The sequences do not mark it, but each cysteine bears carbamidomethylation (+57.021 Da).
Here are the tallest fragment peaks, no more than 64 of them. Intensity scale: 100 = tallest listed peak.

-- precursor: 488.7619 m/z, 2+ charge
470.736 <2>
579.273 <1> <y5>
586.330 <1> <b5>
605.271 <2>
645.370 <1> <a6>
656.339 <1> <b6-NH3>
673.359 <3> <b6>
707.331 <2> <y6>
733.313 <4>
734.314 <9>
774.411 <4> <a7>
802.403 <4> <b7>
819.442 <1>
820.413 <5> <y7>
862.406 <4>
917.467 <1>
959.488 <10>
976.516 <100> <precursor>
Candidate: RLQSTSER - 90%
PTMs: none; Share of listed intensity explained: 79%; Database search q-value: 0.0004; Source protein: ATP-dependent zinc metalloprotease YME1L1 (Yme1l1, O88967); Location: 159-166; Species: Mus musculus; Residues the ladder does not order: S4-T5

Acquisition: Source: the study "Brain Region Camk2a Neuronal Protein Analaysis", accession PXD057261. Derived from Mus musculus. Brain tissue sonicated in urea/SDS lysis buffer, lipid and nucleic acid removal, pre-clearing, enrichment of azide-labelled proteins on DBCO agarose beads, digestion, desalting; nanoElute C18 25 cm, 32 min gradient, timsTOF Pro DDA-PASEF. Sample conditions: extract: BONCAT-labelled protein enrichment (DBCO beads). The proteins had been digested by trypsin. The peptides were measured on timsTOF Pro.